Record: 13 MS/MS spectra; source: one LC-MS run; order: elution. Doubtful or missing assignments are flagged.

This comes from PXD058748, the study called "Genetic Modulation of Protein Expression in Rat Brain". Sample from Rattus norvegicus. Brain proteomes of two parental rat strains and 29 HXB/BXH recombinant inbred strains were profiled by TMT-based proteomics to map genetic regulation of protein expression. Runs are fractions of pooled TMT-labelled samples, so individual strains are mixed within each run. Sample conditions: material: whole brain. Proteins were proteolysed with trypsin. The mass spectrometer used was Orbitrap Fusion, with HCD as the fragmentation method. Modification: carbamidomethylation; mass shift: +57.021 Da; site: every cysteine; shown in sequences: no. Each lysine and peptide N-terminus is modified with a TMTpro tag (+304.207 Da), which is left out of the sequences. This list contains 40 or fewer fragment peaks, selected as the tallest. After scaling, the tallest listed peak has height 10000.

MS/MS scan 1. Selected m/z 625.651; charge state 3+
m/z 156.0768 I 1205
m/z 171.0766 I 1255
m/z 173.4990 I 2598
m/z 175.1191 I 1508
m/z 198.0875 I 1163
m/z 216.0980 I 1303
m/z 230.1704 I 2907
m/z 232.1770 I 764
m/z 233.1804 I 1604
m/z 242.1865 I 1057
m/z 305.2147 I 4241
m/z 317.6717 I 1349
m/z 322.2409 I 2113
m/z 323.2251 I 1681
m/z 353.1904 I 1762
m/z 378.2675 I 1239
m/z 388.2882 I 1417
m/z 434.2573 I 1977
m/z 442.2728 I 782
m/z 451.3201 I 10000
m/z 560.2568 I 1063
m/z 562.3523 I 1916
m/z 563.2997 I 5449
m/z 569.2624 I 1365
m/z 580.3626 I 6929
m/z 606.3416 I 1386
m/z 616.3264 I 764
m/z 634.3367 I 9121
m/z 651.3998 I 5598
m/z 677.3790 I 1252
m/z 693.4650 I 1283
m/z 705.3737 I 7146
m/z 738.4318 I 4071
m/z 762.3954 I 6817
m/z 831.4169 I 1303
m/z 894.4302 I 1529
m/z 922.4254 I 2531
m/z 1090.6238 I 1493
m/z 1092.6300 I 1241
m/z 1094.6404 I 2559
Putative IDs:
1) EEAAGCNTSAEK, probability 99%
Fragment annotation: {"451.3201": "y1", "580.3626": "y2", "651.3998": "y3", "738.4318": "y4", "434.2573": "b1", "563.2997": "b2", "634.3367": "b3", "705.3737": "b4", "762.3954": "b5", "922.4254": "b6", "562.3523": "y2-H2O", "616.3264": "b3-H2O", "606.3416": "a3", "677.3790": "a4", "894.4302": "a6", "198.0875": "int(NT-H2O)", "216.0980": "int(NT)", "305.2147": "cleaved tag"}

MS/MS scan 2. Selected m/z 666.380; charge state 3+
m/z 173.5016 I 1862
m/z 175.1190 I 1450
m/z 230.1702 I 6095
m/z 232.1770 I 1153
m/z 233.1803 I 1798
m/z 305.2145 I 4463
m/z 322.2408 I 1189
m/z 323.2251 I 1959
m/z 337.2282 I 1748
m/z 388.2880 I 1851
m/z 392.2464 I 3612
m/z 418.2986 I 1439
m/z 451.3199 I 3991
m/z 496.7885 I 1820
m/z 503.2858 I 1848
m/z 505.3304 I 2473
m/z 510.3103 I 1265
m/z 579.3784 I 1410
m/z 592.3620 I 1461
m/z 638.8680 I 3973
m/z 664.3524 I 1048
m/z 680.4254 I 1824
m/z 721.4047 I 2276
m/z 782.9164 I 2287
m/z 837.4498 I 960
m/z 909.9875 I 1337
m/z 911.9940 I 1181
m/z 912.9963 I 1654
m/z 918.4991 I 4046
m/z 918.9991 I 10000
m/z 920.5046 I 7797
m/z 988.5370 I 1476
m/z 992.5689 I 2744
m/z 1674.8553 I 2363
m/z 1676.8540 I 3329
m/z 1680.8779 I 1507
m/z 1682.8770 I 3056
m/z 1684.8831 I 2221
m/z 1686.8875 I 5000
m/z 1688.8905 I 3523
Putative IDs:
1) SISEQRPSQTQK, probability 99%
Fragment annotation: {"451.3199": "y1", "579.3784": "y2", "680.4254": "y3", "992.5689": "y6", "496.7885": "y6(2+)", "638.8680": "y8(2+)", "392.2464": "b1", "505.3304": "b2", "592.3620": "b3", "721.4047": "b4", "503.2858": "b6(2+)", "988.5370": "b6-NH3", "305.2145": "cleaved tag"}

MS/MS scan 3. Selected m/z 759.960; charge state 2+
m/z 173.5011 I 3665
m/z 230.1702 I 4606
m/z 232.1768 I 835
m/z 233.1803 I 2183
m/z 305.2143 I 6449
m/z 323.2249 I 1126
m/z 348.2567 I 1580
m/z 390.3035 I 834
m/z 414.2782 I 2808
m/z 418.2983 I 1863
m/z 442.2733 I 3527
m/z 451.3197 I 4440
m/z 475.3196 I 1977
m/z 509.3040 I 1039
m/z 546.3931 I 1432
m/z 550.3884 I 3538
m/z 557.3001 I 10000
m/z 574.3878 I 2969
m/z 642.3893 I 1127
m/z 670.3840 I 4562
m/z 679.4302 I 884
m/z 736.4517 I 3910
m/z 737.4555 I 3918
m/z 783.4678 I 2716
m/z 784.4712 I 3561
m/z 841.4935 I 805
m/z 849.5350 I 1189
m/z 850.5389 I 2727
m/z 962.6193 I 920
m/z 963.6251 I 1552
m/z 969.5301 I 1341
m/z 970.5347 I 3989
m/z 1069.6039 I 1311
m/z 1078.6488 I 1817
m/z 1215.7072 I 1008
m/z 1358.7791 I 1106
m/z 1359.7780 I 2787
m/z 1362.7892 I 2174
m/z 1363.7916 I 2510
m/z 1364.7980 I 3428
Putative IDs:
1) HDIIGEVK, probability 99%
Fragment annotation: {"451.3197": "y1", "550.3884": "y2", "679.4302": "y3", "736.4517": "y4", "849.5350": "y5", "962.6193": "y6", "442.2733": "b1", "557.3001": "b2", "670.3840": "b3", "783.4678": "b4", "969.5301": "b6", "414.2782": "a1", "642.3893": "a3", "305.2143": "cleaved tag"}

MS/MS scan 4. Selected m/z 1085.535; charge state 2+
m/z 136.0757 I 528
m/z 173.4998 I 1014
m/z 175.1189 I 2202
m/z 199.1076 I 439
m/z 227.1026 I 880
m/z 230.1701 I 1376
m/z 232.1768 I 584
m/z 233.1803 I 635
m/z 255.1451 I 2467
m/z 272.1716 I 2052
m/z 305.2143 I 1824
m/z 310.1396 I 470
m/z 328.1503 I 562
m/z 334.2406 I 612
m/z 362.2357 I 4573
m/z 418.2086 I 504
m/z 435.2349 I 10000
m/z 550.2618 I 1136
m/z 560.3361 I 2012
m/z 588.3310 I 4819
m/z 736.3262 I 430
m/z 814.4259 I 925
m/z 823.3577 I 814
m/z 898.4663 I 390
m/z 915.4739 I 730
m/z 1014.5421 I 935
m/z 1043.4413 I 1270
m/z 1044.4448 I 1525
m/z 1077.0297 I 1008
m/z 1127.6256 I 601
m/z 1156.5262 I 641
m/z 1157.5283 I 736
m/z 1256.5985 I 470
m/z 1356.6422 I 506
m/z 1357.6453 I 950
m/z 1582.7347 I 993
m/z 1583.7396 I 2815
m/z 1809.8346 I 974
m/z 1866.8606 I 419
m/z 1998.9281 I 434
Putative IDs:
1) GPEPETVIGYSGEDYPR, probability 99%
Fragment annotation: {"175.1189": "y1", "272.1716": "y2", "435.2349": "y3", "550.2618": "y4", "736.3262": "y6", "823.3577": "y7", "1043.4413": "y9", "1156.5262": "y10", "1356.6422": "y12", "1582.7347": "y14", "362.2357": "b1", "588.3310": "b3", "814.4259": "b5", "915.4739": "b6", "1014.5421": "b7", "1127.6256": "b8", "255.1451": "y2-NH3", "418.2086": "y3-NH3", "334.2406": "a1", "560.3361": "a3", "1077.0297": "precursor-NH3(2+)", "199.1076": "int(PE-CO)", "227.1026": "int(PE)", "310.1396": "int(PET-H2O)", "328.1503": "int(PET)", "136.0757": "imm(Y)", "305.2143": "cleaved tag", "1044.4448": "y9+i", "1157.5283": "y10+i"}

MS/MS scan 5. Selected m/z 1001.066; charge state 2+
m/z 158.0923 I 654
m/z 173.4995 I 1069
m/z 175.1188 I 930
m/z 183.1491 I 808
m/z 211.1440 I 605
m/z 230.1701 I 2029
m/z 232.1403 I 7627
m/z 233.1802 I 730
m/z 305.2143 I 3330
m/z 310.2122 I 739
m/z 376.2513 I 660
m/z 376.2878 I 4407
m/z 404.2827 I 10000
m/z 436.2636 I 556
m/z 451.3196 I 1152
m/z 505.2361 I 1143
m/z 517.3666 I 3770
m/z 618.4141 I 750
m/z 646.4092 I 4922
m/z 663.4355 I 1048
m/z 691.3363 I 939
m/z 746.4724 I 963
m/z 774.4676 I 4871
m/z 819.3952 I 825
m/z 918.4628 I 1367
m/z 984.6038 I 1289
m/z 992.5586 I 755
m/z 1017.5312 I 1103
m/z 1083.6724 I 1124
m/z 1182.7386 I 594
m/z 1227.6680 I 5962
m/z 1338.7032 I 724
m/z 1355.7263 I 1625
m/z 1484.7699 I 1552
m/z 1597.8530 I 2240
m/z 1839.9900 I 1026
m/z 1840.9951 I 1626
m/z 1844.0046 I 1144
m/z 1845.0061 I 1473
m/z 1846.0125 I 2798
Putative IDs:
1) VLEQPIVVQSVGTDGR, probability 99%
Fragment annotation: {"175.1188": "y1", "232.1403": "y2", "505.2361": "y5", "691.3363": "y7", "819.3952": "y8", "918.4628": "y9", "1017.5312": "y10", "1227.6680": "y12", "1355.7263": "y13", "1484.7699": "y14", "1597.8530": "y15", "404.2827": "b1", "517.3666": "b2", "646.4092": "b3", "774.4676": "b4", "984.6038": "b6", "1083.6724": "b7", "1182.7386": "b8", "158.0923": "y1-NH3", "1338.7032": "y13-NH3", "376.2878": "a1", "618.4141": "a3", "746.4724": "a4", "992.5586": "precursor-NH3(2+)", "183.1491": "int(PI-CO)", "211.1440": "int(PI)", "310.2122": "int(PIV)", "305.2143": "cleaved tag"}

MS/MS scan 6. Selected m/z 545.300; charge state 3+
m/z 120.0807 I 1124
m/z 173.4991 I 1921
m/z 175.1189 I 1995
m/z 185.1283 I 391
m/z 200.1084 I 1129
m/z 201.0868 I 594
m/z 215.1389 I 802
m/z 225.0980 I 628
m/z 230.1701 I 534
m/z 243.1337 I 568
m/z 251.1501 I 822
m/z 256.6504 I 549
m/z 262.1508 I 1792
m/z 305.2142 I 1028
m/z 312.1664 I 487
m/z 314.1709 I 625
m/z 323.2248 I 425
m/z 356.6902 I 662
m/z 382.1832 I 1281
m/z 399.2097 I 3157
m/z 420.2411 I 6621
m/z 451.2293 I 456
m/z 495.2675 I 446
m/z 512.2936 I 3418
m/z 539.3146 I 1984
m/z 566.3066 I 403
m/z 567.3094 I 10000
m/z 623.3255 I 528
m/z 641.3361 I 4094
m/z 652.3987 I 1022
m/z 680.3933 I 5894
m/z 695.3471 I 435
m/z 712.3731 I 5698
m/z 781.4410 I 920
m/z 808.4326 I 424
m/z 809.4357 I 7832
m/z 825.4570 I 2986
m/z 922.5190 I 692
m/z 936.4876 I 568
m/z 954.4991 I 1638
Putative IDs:
1) DFLELAEIHSR, probability 99%
Fragment annotation: {"175.1189": "y1", "262.1508": "y2", "399.2097": "y3", "200.1084": "y3(2+)", "512.2936": "y4", "256.6504": "y4(2+)", "641.3361": "y5", "712.3731": "y6", "356.6902": "y6(2+)", "825.4570": "y7", "954.4991": "y8", "420.2411": "b1", "567.3094": "b2", "680.3933": "b3", "809.4357": "b4", "922.5190": "b5", "382.1832": "y3-NH3", "495.2675": "y4-NH3", "623.3255": "y5-H2O", "312.1664": "y5-H2O(2+)", "695.3471": "y6-NH3", "808.4326": "y7-NH3", "936.4876": "y8-H2O", "539.3146": "a2", "652.3987": "a3", "781.4410": "a4", "185.1283": "int(LA)", "201.0868": "int(AE)", "215.1389": "int(LE-CO)", "225.0980": "int(HS)", "243.1337": "int(LE)", "251.1501": "int(IH)", "314.1709": "int(ELA)", "451.2293": "int(AEIH)", "120.0807": "imm(F)", "305.2142": "cleaved tag"}

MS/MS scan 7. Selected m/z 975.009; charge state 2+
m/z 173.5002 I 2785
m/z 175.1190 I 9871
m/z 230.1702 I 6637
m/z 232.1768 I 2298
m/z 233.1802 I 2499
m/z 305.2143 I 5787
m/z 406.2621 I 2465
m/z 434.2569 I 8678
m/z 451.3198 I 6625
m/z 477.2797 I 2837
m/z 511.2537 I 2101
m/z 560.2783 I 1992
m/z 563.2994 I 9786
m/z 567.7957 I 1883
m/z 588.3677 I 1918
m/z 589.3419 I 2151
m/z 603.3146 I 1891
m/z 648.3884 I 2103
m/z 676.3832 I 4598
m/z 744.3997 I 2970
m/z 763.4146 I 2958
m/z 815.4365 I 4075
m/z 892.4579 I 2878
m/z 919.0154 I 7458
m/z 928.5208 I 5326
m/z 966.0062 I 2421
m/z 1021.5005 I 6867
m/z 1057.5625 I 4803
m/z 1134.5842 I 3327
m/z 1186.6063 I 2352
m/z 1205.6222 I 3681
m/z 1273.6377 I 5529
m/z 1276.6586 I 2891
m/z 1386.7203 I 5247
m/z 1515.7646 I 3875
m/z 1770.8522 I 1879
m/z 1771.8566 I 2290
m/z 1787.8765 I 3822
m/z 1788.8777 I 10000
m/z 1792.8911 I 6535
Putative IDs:
1) EELSEEIAALQQER, probability 99%
Fragment annotation: {"175.1190": "y1", "560.2783": "y4", "744.3997": "y6", "815.4365": "y7", "928.5208": "y8", "1057.5625": "y9", "1186.6063": "y10", "1273.6377": "y11", "1386.7203": "y12", "1515.7646": "y13", "434.2569": "b1", "563.2994": "b2", "676.3832": "b3", "763.4146": "b4", "892.4579": "b5", "1021.5005": "b6", "1134.5842": "b7", "1205.6222": "b8", "1276.6586": "b9", "406.2621": "a1", "648.3884": "a3", "966.0062": "precursor-H2O(2+)", "305.2143": "cleaved tag"}

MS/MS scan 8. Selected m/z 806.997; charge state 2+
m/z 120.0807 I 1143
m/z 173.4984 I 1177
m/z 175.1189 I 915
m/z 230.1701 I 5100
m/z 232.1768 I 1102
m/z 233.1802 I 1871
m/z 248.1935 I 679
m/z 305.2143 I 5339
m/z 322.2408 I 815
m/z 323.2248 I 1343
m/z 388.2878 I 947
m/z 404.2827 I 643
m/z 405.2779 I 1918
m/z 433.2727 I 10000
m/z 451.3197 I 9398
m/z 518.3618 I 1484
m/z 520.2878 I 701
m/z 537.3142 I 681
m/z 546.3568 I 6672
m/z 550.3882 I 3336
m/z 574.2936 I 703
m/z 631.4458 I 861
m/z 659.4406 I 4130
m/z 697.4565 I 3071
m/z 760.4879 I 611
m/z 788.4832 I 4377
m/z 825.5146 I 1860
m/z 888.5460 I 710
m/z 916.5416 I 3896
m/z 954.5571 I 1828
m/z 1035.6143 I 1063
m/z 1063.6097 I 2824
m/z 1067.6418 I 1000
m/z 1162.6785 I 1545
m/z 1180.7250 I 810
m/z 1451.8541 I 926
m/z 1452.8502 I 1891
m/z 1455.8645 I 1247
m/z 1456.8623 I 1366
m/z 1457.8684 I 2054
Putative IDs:
1) QLLEQFVK, probability 99%
Fragment annotation: {"451.3197": "y1", "550.3882": "y2", "697.4565": "y3", "825.5146": "y4", "954.5571": "y5", "1067.6418": "y6", "1180.7250": "y7", "433.2727": "b1", "546.3568": "b2", "659.4406": "b3", "788.4832": "b4", "916.5416": "b5", "1063.6097": "b6", "1162.6785": "b7", "405.2779": "a1", "518.3618": "a2", "631.4458": "a3", "760.4879": "a4", "888.5460": "a5", "1035.6143": "a6", "120.0807": "imm(F)", "305.2143": "cleaved tag"}

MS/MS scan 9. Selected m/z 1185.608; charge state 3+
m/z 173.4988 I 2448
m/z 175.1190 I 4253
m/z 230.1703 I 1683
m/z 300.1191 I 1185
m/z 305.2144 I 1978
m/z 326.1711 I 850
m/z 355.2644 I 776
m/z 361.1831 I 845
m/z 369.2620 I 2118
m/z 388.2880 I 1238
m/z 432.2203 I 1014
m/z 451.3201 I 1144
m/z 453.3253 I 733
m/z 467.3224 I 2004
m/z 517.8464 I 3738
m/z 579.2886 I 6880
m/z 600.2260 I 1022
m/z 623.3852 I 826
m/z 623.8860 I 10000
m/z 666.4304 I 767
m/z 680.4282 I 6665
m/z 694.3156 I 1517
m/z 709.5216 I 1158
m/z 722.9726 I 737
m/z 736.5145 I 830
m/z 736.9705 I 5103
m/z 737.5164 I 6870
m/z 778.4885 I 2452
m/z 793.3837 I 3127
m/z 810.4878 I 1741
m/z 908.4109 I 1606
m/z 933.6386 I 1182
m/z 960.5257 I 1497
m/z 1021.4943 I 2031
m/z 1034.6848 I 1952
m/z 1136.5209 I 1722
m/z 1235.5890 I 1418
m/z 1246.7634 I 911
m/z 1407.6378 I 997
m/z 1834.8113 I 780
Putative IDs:
1) KPVTPDLLM(+15.99)TPSDQGDVDLDVDFAADR, probability 99%
Fragment annotation: {"175.1190": "y1", "361.1831": "y3", "432.2203": "y4", "579.2886": "y5", "694.3156": "y6", "793.3837": "y7", "908.4109": "y8", "1021.4943": "y9", "1136.5209": "y10", "1235.5890": "y11", "1407.6378": "y13", "1834.8113": "y17", "737.5164": "b1", "369.2620": "b1(2+)", "933.6386": "b3", "467.3224": "b3(2+)", "1034.6848": "b4", "517.8464": "b4(2+)", "1246.7634": "b6", "623.8860": "b6(2+)", "680.4282": "b7(2+)", "736.9705": "b8(2+)", "810.4878": "b9(2+)", "709.5216": "a1", "300.1191": "int(PSD)", "326.1711": "int(PDL)", "600.2260": "int(PSDQGD)", "305.2144": "cleaved tag"}

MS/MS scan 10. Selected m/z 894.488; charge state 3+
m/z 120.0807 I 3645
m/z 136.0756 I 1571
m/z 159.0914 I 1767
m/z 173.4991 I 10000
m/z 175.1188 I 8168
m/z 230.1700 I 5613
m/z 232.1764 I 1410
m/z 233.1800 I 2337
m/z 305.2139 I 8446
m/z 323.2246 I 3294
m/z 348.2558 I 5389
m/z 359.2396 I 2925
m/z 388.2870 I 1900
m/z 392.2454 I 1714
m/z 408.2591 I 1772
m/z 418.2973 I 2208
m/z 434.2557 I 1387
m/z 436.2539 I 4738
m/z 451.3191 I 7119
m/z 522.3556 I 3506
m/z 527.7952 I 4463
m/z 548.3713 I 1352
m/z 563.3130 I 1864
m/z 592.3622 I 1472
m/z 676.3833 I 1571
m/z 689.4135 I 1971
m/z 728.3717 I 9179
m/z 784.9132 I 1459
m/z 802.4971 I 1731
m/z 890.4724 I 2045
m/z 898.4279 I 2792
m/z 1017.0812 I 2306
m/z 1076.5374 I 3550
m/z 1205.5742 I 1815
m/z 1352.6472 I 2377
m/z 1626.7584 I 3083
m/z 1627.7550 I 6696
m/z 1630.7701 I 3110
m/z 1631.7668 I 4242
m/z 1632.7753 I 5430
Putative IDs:
1) LDGVLHDASQDLVYETVAK, probability 99%
Fragment annotation: {"451.3191": "y1", "522.3556": "y2", "418.2973": "b1", "689.4135": "b4", "802.4971": "b5", "527.7952": "b7(2+)", "563.3130": "b8(2+)", "728.3717": "b11(2+)", "784.9132": "b12(2+)", "136.0756": "imm(Y)", "305.2139": "cleaved tag"}

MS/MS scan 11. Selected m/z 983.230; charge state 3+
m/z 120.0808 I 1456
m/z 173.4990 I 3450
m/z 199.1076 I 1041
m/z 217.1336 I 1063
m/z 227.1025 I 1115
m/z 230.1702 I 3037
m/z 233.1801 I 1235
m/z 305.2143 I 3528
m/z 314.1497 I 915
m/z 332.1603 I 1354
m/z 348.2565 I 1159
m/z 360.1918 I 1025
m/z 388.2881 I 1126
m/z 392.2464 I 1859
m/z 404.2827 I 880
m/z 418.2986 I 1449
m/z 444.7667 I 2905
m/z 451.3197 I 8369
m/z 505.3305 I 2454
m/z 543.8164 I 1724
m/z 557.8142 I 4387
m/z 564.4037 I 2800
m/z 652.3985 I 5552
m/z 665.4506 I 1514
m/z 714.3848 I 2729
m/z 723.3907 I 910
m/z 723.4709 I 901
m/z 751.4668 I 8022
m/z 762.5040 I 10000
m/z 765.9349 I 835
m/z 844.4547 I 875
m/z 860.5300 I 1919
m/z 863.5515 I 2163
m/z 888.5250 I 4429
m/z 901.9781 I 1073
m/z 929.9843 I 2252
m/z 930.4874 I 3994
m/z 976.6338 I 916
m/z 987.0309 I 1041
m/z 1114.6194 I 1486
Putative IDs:
1) SIFVHPEPFSIENGLLTPTLK, probability 99%
Fragment annotation: {"451.3197": "y1", "564.4037": "y2", "665.4506": "y3", "762.5040": "y4", "863.5515": "y5", "976.6338": "y6", "392.2464": "b1", "505.3305": "b2", "652.3985": "b3", "751.4668": "b4", "888.5250": "b5", "444.7667": "b5(2+)", "1114.6194": "b7", "557.8142": "b7(2+)", "723.3907": "b10(2+)", "844.4547": "b12(2+)", "929.9843": "b14(2+)", "714.3848": "b10-H2O(2+)", "723.4709": "a4", "860.5300": "a5", "199.1076": "int(TP)", "227.1025": "int(PE)", "314.1497": "int(PFS-H2O)", "332.1603": "int(PFS)", "120.0808": "imm(F)", "305.2143": "cleaved tag", "930.4874": "b14(2+)+i"}

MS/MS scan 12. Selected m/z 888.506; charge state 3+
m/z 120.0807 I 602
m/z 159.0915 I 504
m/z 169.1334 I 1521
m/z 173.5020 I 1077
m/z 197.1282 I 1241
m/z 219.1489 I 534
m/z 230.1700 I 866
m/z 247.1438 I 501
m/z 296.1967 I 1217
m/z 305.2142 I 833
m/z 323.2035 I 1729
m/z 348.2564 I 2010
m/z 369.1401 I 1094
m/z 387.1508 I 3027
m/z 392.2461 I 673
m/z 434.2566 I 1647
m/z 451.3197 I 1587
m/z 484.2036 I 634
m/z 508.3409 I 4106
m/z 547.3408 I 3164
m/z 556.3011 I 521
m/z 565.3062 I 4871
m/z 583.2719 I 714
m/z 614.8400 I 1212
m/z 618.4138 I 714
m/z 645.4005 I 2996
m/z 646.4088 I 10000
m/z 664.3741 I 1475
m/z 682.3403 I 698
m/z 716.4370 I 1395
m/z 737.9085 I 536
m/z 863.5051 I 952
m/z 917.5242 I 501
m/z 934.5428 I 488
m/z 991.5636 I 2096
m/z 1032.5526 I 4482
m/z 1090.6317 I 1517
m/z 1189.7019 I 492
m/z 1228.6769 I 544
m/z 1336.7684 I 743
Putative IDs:
1) ELVPSSDPVVFVVGAFAHGK, probability 99%
Fragment annotation: {"451.3197": "y1", "508.3409": "y2", "645.4005": "y3", "323.2035": "y3(2+)", "716.4370": "y4", "863.5051": "y5", "934.5428": "y6", "991.5636": "y7", "1090.6317": "y8", "1189.7019": "y9", "1336.7684": "y10", "434.2566": "b1", "547.3408": "b2", "646.4088": "b3", "917.5242": "b6", "1032.5526": "b7", "1228.6769": "b9", "618.4138": "a3", "169.1334": "int(VP-CO)", "197.1282": "int(VP)", "219.1489": "int(VF-CO)", "247.1438": "int(VF)", "296.1967": "int(PVV)", "387.1508": "int(PSSD)", "484.2036": "int(PSSDP)", "583.2719": "int(PSSDPV)", "120.0807": "imm(F)", "305.2142": "cleaved tag"}

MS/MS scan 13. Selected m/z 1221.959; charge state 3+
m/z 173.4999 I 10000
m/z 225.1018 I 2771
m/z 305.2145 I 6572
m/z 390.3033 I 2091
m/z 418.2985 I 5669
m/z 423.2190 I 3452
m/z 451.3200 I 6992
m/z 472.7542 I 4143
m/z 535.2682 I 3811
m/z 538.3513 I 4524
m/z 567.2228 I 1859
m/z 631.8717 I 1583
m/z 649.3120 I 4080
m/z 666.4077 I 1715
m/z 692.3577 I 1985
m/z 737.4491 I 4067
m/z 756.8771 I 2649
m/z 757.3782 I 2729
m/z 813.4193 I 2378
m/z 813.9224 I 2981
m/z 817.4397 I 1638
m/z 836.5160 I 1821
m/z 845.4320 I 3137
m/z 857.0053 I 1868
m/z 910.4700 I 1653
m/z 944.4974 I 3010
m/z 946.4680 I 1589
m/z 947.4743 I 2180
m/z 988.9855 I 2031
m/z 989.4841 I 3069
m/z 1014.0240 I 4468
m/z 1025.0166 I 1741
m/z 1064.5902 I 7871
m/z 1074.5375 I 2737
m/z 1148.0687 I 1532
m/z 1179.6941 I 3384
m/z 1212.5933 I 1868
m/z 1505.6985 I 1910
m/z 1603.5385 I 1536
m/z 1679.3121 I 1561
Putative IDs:
1) DDNPVVM(+15.99)LENELMYGVAFELPTEAQSK, probability 55%
2) DDNPVVMLENELM(+15.99)YGVAFELPTEAQSK, probability 30%
Same sequence; the site is what is uncertain.
Fragment annotation, taking the likeliest candidate: {"451.3200": "y1", "538.3513": "y2", "666.4077": "y3", "737.4491": "y4", "1064.5902": "y7", "535.2682": "b2", "649.3120": "b3", "845.4320": "b5", "944.4974": "b6", "817.4397": "a5", "305.2145": "cleaved tag"}